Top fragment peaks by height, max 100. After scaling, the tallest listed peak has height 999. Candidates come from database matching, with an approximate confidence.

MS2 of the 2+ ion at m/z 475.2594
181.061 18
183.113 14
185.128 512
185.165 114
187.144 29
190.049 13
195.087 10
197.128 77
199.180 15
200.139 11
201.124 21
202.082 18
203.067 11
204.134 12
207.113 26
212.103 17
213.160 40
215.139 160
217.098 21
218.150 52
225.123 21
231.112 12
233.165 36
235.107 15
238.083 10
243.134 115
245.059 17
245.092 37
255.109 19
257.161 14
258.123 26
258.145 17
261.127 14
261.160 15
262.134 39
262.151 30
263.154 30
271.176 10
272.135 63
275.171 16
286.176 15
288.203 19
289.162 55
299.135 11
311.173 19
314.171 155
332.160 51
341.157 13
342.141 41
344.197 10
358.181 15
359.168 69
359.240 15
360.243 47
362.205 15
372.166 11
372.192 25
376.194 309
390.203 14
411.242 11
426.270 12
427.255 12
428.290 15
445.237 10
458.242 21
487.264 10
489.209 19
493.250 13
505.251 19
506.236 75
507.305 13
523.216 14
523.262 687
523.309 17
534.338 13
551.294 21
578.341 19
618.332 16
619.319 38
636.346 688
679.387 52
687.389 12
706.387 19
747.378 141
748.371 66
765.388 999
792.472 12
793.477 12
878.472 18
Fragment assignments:
mz,ion
185.128,b2+
202.082,SN internal
207.113,FS-CO internal
215.139,LE-CO internal
217.098,FS-H2O internal
225.123,LE-H2O internal
233.165,LF-CO internal
235.107,FS internal
243.134,LE internal
261.160,LF internal
262.134,y4++
272.135,y2-NH3+
286.176,a3+
289.162,y2+
314.171,b3+
358.181,y3-H2O+
359.168,y3-NH3+
372.192,ELF-H2O internal
376.194,y3+
390.203,ELF internal
427.255,b4+
505.251,y4-H2O+
506.236,y4-NH3+
523.262,y4+
618.332,y5-H2O+
619.319,y5-NH3+
636.346,y5+
747.378,y6-H2O+
765.388,y6+
878.472,y7+
Assignment: ALELFSNR
Confidence: secure
Modified residues: none
Theoretical neutral mass: 948.5029 Da
Matched intensity: 77%
Bonds covered: 6 of 7
Protein match: C_GCAxxG_C_C family protein (CT0642, Q8KEP4)
Taxon: Chlorobaculum tepidum
Precursor neutral mass: 948.504 Da

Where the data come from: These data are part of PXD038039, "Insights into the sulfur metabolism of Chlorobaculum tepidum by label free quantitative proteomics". The sample was sourced from Chlorobaculum tepidum TLS. Recorded for this sample: material: whole cell lysate; time: 20 hours post incubation. The protein sample was treated with trypsin for digestion. Ion dissociation was performed by HCD.